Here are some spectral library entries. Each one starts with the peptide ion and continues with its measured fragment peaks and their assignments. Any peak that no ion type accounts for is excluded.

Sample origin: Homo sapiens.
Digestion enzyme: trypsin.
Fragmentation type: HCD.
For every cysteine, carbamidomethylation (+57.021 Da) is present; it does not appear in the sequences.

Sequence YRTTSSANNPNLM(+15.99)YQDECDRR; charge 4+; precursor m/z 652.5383
<mz>136.076</mz><i>334</i> "imm Y"; <mz>166.114</mz><i>345</i> "y_2²⁺"; <mz>175.120</mz><i>455</i> "y_1"; <mz>212.103</mz><i>401</i> "int(NP)"; <mz>303.146</mz><i>156</i> "b_2-NH3"
<mz>331.220</mz><i>513</i> "y_2"; <mz>368.164</mz><i>273</i> "y_5²⁺"; <mz>489.714</mz><i>177</i> "y_7²⁺"; <mz>538.235</mz><i>345</i> "y_12³⁺"; <mz>571.229</mz><i>204</i> "y_8²⁺"
<mz>609.301</mz><i>161</i> "b_5"; <mz>669.297</mz><i>512</i> "y_10-CH4SO²⁺"; <mz>678.322</mz><i>244</i> "b_6-H2O"; <mz>696.331</mz><i>410</i> "b_6"; <mz>701.296</mz><i>257</i> "y_10²⁺"
<mz>718.305</mz><i>230</i> "y_5-NH3"; <mz>726.320</mz><i>300</i> "y_11-CH4SO²⁺"; <mz>739.374</mz><i>353</i> "a_7"; <mz>758.318</mz><i>228</i> "y_11²⁺"; <mz>767.366</mz><i>532</i> "b_7"
<mz>774.847</mz><i>999</i> "y_12-CH4SO²⁺"; <mz>806.845</mz><i>472</i> "y_12²⁺"; <mz>853.414</mz><i>202</i> "a_8"; <mz>881.412</mz><i>829</i> "b_8"; <mz>978.428</mz><i>171</i> "b_9-NH3"
<mz>995.458</mz><i>331</i> "b_9"
Confidence: 99%